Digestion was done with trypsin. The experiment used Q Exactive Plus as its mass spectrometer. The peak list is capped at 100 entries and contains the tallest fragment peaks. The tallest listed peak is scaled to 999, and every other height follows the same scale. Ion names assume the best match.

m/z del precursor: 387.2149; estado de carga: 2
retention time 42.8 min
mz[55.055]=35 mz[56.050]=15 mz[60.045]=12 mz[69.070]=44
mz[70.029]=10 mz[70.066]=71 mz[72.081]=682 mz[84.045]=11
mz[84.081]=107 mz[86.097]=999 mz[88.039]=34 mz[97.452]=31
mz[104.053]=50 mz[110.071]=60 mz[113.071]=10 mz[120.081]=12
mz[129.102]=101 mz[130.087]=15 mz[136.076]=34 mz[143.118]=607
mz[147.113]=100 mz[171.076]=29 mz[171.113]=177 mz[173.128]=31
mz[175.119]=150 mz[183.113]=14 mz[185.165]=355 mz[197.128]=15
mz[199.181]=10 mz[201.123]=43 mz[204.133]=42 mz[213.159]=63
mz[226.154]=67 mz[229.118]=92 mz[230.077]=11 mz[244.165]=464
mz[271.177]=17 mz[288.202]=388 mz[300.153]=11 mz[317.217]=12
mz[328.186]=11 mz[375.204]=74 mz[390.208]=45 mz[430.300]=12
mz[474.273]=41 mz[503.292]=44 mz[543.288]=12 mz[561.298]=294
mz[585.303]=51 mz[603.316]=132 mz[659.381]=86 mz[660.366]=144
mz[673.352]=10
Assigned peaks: 70.066 (immonium P), 72.081 (immonium V), 84.045 (immonium E-H2O), 84.081 (immonium K-NH3), 104.053 (immonium M), 129.102 (y1-H2O+), 130.087 (y1-NH3+), 143.118 (a2+), 147.113 (y1+), 171.113 (b2+), 201.123 (int. VE-CO), 226.154 (y2-H2O+), 229.118 (int. VE), 244.165 (y2+), 300.153 (b3+), 328.186 (int. VEV), 375.204 (y3+), 474.273 (y4+), 585.303 (y5-H2O+), 603.316 (y5+)
Candidate: AVEVMPK (0.99)
Elemental formula: C34H60N8O10S; Matched intensity: 49%; Cleavages seen: 5 of 6; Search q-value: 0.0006; Observed mass: 772.415 Da; Stretches of unproven order: A1-V2